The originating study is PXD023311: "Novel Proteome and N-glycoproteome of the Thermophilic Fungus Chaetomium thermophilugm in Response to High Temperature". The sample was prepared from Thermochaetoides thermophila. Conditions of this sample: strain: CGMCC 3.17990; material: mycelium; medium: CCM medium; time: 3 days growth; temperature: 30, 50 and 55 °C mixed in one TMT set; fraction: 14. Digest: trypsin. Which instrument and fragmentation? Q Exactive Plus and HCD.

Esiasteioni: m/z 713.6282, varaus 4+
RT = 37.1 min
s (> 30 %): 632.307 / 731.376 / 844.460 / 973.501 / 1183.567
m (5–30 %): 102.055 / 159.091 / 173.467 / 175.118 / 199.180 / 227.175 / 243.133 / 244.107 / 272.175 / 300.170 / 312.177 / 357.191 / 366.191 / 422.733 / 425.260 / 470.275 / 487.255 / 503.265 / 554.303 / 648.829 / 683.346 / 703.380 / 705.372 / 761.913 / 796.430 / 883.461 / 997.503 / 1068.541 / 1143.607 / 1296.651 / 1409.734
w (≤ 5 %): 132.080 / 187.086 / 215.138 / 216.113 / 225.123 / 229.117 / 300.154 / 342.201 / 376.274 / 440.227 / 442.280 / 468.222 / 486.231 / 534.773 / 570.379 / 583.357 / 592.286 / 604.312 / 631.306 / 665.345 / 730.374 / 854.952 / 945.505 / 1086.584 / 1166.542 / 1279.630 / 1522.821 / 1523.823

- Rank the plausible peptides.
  {"[TMT6plex]-DSAEVIELGWILLDANSLEELHR": "99%"}

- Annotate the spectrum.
  imm E = 102.055, imm W = 159.091, y1 = 175.118, IL-CO internal = 199.180, IE-CO internal = 215.138, GW-CO internal = 216.113, IE-H2O internal = 225.123, IL internal = 227.175, EV internal = 229.117, IE internal = 243.133, GW internal = 244.107, WI-CO internal = 272.175, AEV internal = 300.154, WI internal = 300.170, y2 = 312.177, EVI internal = 342.201, LGW internal = 357.191, y3 = 425.260, LGWI internal = 470.275, ELGW internal = 486.231, b3 = 503.265, y9 2+ = 534.773, y4 = 554.303, y10 2+ = 592.286, a4 = 604.312, b4 = 632.307, y11 2+ = 648.829, y5 = 683.346, a5 = 703.380, y12 2+ = 705.372, b5 = 731.376, y13 2+ = 761.913, y6 = 796.430, b6 = 844.460, y14 2+ = 854.952, y7 = 883.461, a7 = 945.505, b7 = 973.501, y8 = 997.503, y9 = 1068.541, b8 = 1086.584, b9 = 1143.607, y10-NH3 = 1166.542, y10 = 1183.567, y11-NH3 = 1279.630, y11 = 1296.651, y12 = 1409.734, y13 = 1522.821, y13 M+1 = 1523.823

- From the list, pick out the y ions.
  y1, y2, y3, y4, y5, y6, y7, y8, y9, y10, y11, y12, y13 and y14.